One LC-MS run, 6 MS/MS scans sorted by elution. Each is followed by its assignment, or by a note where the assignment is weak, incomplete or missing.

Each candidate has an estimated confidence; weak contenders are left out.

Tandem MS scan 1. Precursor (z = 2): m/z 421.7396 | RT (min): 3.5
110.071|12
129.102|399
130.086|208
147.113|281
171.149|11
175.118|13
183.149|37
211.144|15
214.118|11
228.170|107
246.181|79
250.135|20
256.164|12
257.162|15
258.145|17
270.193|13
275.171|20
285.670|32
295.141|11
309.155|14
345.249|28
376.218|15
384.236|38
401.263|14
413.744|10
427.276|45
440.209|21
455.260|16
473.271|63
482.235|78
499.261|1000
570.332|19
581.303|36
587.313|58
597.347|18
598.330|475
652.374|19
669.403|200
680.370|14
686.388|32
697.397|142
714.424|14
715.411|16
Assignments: nothing assigned
Peptide call: not identified

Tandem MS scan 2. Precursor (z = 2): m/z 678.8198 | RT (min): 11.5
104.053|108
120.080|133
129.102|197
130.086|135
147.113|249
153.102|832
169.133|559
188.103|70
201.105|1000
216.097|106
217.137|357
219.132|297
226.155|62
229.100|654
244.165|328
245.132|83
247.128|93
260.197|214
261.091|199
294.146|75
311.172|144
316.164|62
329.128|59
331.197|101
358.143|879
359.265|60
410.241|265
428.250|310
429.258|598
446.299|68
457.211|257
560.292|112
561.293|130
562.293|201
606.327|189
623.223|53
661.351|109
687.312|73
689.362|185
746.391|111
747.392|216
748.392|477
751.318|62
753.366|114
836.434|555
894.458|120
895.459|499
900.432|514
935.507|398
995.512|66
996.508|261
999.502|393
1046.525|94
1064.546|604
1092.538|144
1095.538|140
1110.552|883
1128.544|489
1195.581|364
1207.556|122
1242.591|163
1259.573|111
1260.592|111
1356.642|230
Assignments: nothing assigned
Peptide call: unknown

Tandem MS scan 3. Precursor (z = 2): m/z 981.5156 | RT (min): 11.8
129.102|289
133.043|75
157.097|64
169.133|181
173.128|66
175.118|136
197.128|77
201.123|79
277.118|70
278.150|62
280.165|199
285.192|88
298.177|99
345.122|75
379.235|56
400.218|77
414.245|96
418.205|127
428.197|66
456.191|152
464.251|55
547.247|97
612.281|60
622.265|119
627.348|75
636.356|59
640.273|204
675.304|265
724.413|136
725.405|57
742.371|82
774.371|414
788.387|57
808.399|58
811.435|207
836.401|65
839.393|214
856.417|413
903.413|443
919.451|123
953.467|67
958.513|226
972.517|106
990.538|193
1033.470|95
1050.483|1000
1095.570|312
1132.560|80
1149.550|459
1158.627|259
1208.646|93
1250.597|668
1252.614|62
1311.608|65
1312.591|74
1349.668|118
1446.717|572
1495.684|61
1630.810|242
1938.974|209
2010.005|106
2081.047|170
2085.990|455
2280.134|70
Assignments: nothing assigned
Peptide call: no reliable match

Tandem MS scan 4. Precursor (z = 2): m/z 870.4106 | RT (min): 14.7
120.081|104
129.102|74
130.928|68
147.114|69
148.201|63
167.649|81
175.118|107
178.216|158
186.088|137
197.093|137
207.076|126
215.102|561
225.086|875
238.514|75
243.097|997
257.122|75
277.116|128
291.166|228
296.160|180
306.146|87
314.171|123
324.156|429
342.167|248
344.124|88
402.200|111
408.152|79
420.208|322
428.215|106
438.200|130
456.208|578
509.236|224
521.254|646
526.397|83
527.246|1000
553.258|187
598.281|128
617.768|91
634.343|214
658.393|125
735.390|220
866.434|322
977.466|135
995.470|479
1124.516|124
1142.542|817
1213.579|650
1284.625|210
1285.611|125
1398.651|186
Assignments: nothing assigned
Peptide call: unknown

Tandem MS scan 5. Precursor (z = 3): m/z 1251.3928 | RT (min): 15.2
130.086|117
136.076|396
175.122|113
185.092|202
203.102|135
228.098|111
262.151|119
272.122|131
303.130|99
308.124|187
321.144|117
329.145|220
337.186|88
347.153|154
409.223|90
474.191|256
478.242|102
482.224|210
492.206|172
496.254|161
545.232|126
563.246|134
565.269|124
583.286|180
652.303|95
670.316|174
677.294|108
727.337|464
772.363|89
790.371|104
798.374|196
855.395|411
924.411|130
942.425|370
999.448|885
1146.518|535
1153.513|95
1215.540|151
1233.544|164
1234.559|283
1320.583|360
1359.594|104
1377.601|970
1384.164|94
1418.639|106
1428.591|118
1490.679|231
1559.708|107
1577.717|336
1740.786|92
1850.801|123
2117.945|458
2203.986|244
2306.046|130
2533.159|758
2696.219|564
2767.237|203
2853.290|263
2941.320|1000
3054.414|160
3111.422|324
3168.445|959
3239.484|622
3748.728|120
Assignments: nothing assigned
Peptide call: unassigned

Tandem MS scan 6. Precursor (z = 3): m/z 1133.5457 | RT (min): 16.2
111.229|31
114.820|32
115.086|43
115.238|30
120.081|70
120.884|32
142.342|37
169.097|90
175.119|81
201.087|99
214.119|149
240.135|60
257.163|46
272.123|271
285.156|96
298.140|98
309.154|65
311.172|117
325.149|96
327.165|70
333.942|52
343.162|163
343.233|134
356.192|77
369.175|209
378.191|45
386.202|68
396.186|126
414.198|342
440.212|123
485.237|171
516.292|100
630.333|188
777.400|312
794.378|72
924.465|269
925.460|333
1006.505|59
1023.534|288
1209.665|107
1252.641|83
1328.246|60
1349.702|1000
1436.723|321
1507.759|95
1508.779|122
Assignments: nothing assigned
Peptide call: no reliable match

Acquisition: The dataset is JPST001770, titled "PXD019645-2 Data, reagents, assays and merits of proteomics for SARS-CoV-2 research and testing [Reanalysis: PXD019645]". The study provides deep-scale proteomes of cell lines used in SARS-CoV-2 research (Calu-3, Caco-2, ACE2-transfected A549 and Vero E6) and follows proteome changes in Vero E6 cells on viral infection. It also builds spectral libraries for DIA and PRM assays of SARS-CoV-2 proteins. The protease here was trypsin. Data acquired on Orbitrap Fusion Lumos.